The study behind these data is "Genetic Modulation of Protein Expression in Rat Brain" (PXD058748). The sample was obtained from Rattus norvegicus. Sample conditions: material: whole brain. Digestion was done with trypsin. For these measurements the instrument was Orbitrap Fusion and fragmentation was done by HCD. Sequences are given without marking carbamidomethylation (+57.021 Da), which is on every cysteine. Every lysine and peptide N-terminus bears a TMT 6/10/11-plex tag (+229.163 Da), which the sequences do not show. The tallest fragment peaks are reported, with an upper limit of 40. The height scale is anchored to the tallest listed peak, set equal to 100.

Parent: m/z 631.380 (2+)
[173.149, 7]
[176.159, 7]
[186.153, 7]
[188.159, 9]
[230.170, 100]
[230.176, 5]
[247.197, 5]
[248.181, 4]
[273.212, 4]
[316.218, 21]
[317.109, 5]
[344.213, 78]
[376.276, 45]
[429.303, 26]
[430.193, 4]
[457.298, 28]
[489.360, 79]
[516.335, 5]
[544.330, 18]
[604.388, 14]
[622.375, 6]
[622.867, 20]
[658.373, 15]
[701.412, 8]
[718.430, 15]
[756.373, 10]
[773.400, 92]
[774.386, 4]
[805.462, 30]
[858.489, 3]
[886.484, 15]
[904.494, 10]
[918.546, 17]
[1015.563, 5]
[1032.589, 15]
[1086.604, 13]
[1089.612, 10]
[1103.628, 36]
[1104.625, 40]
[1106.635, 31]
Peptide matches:
#1 NLSNDLK [0.99]
Modifications: only the fixed ones | Calculated mass: 1260.7443 Da | Neutral mass: 1260.745 Da | Order not fixed by the main ion series: none
What each peak is: y1 = 376.276; y2 = 489.360; y3 = 604.388; y4 = 718.430; y5 = 805.462; y6 = 918.546; b1 = 344.213; b2 = 457.298; b3 = 544.330; b4 = 658.373; b5 = 773.400; b6 = 886.484; b5-NH3 = 756.373; a1 = 316.218; a2 = 429.303; a3 = 516.335; a6 = 858.489; prec-H2O++ = 622.375; prec-NH3++ = 622.867; internal SND = 317.109; internal LSND = 430.193; whole tag = 230.170